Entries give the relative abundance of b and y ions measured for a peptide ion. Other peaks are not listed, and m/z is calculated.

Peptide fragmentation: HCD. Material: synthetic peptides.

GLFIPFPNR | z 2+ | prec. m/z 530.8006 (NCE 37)
171.113 11.0 (b(2)) / 175.119 6.0 (y(1)) / 315.672 6.0 (y(5)^2) / 318.181 27.0 (b(3)) / 386.215 16.0 (y(3))
533.283 5.0 (y(4)) / 630.336 100.0 (y(5)) / 743.420 6.0 (y(6)) / 890.488 4.0 (y(7))

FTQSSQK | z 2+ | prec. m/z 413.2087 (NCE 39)
147.113 100.0 (y(1)) / 249.123 18.0 (b(2)) / 275.171 27.0 (y(2)) / 362.203 62.0 (y(3)) / 449.235 90.0 (y(4))
577.294 16.0 (y(5)) / 678.342 38.0 (y(6))

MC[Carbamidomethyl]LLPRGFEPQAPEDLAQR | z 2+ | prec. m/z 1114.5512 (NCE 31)
175.119 29.0 (y(1)) / 292.078 18.0 (b(2)) / 303.178 4.0 (y(2)) / 374.215 4.0 (y(3)) / 405.162 28.0 (b(3))
487.299 100.0 (y(4)) / 518.247 7.0 (b(4)) / 602.326 13.0 (y(5)) / 771.400 8.0 (b(6)) / 828.422 17.0 (y(7))
855.932 13.0 (y(15)^2) / 899.458 6.0 (y(8)) / 912.474 6.0 (y(16)^2) / 969.016 6.0 (y(17)^2) / 975.490 3.0 (b(8))
1049.031 2.0 (y(18)^2) / 1104.533 48.0 (b(9)) / 1124.569 53.0 (y(10)) / 1253.612 3.0 (y(11)) / 1329.644 5.0 (b(11))
1400.681 23.0 (y(12)) / 1457.702 11.0 (y(13)) / 1626.777 7.0 (b(14)) / 1741.804 44.0 (b(15)) / 1925.925 3.0 (b(17))

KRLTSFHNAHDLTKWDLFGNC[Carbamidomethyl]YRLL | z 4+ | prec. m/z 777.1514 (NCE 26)
132.102 12.9 (y(1)) / 401.287 9.7 (y(3)) / 435.751 29.0 (b(7)^2) / 492.772 29.0 (b(8)^2) / 521.761 16.1 (y(8)^2)
528.291 38.7 (b(9)^2) / 564.350 16.1 (y(4)) / 578.303 6.5 (y(9)^2) / 596.820 19.4 (b(10)^2) / 612.660 22.6 (b(15)^3)
651.003 67.7 (b(16)^3) / 654.334 29.0 (b(11)^2) / 684.344 9.7 (y(16)^3) / 688.697 61.3 (b(17)^3) / 710.876 19.4 (b(12)^2)
724.381 29.0 (y(5)) / 728.856 9.7 (y(11)^2) / 737.720 58.1 (b(18)^3) / 756.727 12.9 (b(19)^3) / 761.400 29.0 (b(13)^2)
825.447 22.6 (b(14)^2) / 838.424 29.0 (y(6)) / 895.445 100.0 (y(7)) / 957.483 19.4 (y(15)^2) / 976.000 19.4 (b(16)^2)
1026.012 25.8 (y(16)^2) / 1032.542 12.9 (b(17)^2) / 1042.514 61.3 (y(8)) / 1061.531 9.7 (y(17)^2) / 1118.552 9.7 (y(18)^2)
1155.598 12.9 (y(9)) / 1270.625 9.7 (y(10))

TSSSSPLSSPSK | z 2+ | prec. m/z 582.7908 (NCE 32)
147.113 2.0 (y(1)) / 189.087 18.0 (b(2)) / 234.145 2.0 (y(2)) / 276.119 3.0 (b(3)) / 331.198 18.0 (y(3))
358.203 8.0 (y(7)^2) / 418.230 11.0 (y(4)) / 450.183 2.0 (b(5)) / 505.262 15.0 (y(5)) / 618.346 4.0 (y(6))
715.398 100.0 (y(7)) / 802.430 13.0 (y(8)) / 889.463 11.0 (y(9)) / 976.495 28.0 (y(10)) / 1063.527 5.0 (y(11))

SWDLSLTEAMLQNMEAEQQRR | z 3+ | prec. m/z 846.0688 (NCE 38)
175.119 64.0 (y(1)) / 274.119 100.0 (b(2)) / 389.146 96.0 (b(3)) / 524.254 13.0 (y(8)^2) / 581.275 16.0 (y(9)^2)
587.337 13.0 (y(4)) / 645.304 15.0 (y(10)^2) / 701.846 21.0 (y(11)^2) / 767.367 24.0 (y(12)^2) / 787.417 16.0 (y(6))
802.885 62.0 (y(13)^2) / 803.393 30.0 (b(7)) / 867.406 27.0 (y(14)^2) / 917.930 61.0 (y(15)^2) / 974.472 34.0 (y(16)^2)
1017.988 73.0 (y(17)^2) / 1074.530 33.0 (y(18)^2) / 1132.044 42.0 (y(19)^2)